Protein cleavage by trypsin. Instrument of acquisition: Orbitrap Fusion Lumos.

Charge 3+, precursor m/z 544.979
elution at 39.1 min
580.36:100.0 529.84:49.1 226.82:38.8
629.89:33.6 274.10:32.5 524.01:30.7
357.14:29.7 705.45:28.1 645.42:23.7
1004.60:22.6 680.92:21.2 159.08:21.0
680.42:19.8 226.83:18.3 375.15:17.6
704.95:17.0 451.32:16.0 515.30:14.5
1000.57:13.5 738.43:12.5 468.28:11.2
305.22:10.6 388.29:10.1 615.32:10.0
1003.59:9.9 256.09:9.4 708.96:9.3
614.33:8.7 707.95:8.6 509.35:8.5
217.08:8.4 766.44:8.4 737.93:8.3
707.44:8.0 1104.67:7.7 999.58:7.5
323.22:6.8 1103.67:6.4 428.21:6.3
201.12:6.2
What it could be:
* TGDTVTGTVRPPK(tmtpro): confident
Mods: a TMTpro tag on K13
Chemical formula: C64[13C]7H122N18[15N]2O23
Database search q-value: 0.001
Species: Bdellovibrio bacteriovorus
Order not fixed by the main ion series: G7-R10
Fragment ions:
159.08 → b2
201.12 → internal TV
217.08 → internal DT
256.09 → b3-18
274.10 → b3
305.22 → tag ion
357.14 → b4-18
375.15 → b4
451.32 → y1
529.84 → y7^2
580.36 → y8^2
629.89 → y9^2
645.42 → y3
680.42 → y10^2
680.92 → y10^2 iso1
737.93 → y11^2
738.43 → y11^2 iso1
766.44 → y12^2